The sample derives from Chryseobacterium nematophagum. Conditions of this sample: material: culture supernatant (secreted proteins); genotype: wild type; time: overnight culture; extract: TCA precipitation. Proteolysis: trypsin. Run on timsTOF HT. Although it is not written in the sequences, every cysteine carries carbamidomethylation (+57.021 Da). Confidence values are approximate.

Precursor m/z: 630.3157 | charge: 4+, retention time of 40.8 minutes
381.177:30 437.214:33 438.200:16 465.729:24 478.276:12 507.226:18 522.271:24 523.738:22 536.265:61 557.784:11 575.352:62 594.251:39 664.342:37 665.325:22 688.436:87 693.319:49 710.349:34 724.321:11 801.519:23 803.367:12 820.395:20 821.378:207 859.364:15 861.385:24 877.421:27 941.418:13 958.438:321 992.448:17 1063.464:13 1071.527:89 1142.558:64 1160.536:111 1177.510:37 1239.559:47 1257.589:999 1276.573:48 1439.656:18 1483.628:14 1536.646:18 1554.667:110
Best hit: AHLTDDQHQMVYDYLISVNKK - 0.90
Chemical formula: C111H172N30O35S
Precursor error: +0.6 ppm
Matched intensity: 16%
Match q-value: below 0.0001
Protein match: Cytochrome C (D1631_04240, A0A3M7TCC1)
Location: 75-95
Taxon: Chryseobacterium nematophagum
Matched peaks:
381.177 30 ?
437.214 33 ?
438.200 16 ?
465.729 24 ?
478.276 12 ?
507.226 18 ?
522.271 24 ?
523.738 22 b9++
536.265 61 ?
557.784 11 ?
575.352 62 y5
594.251 39 ?
664.342 37 ?
665.325 22 ?
688.436 87 y6
693.319 49 ?
710.349 34 ?
724.321 11 ?
801.519 23 y7
803.367 12 ?
820.395 20 ?
821.378 207 ?
859.364 15 b14++
861.385 24 ?
877.421 27 ?
941.418 13 ?
958.438 321 ?
992.448 17 ?
1063.464 13 ?
1071.527 89 ?
1142.558 64 ?
1160.536 111 ?
1177.510 37 b10
1239.559 47 ?
1257.589 999 ?
1276.573 48 b11
1439.656 18 b12
1483.628 14 ?
1536.646 18 b13-H2O
1554.667 110 b13